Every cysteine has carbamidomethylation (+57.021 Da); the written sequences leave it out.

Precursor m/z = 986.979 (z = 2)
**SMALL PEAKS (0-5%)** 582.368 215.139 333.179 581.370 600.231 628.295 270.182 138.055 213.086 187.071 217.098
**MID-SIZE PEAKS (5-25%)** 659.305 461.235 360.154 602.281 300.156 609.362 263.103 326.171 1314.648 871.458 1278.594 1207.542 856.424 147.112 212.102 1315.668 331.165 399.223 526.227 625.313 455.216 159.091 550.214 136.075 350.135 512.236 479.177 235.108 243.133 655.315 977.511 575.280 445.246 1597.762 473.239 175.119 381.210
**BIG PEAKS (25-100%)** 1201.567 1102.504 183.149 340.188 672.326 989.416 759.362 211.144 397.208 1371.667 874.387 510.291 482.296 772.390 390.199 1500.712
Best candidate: FDPLEGIVIDDSPNAGGEK - almost certain, 99%
Chemical formula: C86H133N21O32
Bond coverage: 16 of 18
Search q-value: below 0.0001
Organism: Glycine max
Order not fixed by the main ion series: F1-D2, G17-E18
Annotation: 1201.567 is y12, 1102.504 is y11, 183.149 is int. PL-CO, 340.188 is int. PLE, 672.326 is y7, 989.416 is y10, 759.362 is y8, 211.144 is int. PL, 397.208 is int. PLEG, 1371.667 is y14, 874.387 is y9, 510.291 is int. PLEGI, 772.390 is b7, 390.199 is y4, 1500.712 is y15, 659.305 is b6, 461.235 is y5, 360.154 is b3, 602.281 is b5, 300.156 is int. LEG, 609.362 is int. PLEGIV, 263.103 is b2, 326.171 is int. DPL, 1314.648 is y13, 871.458 is b8, 147.112 is y1, 212.102 is int. PN, 399.223 is int. EGIV, 526.227 is int. PNAGGE, 455.216 is int. DPLE, 235.108 is a2, 243.133 is int. LE, 655.315 is y7-NH3, 575.280 is y6, 445.246 is a4, 473.239 is b4, 215.139 is int. LE-CO, 333.179 is y3, 270.182 is int. GIV, 213.086 is int. DP, 187.071 is int. EG

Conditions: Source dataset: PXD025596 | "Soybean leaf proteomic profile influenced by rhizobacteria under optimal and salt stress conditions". The sample derives from Glycine max. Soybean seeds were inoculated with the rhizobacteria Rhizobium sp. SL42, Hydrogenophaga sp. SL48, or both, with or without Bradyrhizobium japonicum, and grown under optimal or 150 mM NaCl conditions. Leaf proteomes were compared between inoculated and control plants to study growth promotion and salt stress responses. Sample conditions: material: leaf; setting: growth chamber, vermiculite; time: 28 days after planting. Proteolytic enzyme: trypsin. Mass spectrometer used: Q Exactive HF.